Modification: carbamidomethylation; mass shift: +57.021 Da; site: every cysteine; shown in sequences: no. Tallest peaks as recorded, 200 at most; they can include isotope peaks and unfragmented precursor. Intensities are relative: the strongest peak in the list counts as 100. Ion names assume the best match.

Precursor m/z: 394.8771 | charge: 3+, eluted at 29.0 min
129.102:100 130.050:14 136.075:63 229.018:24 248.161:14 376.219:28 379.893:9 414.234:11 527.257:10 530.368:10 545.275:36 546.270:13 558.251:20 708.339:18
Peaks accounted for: {"248.161": "y2", "376.219": "y4", "414.234": "b4", "545.275": "b5", "708.339": "b6", "136.075": "imm Y"}
Hits: {"KEGVMYVGAKT": "99%"}
Formula: C52H87N13O16S | Theoretical neutral mass: 1181.6114 Da | Cleavages seen: 5 of 10 | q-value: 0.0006 | Protein match: Gamma-synuclein (SNCG, O76070) | Protein positions: 34-44 | Taxon: Homo sapiens | Neutral mass: 1181.609 Da

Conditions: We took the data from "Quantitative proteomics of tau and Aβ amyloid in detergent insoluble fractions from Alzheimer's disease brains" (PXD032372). Taxonomy: Homo sapiens. Conditions of this sample: material: frontal cortex; clinical group: Alzheimer's disease. Proteins were cut into peptides with Lys-N. Precursors were fragmented using HCD; instrument: Orbitrap Eclipse.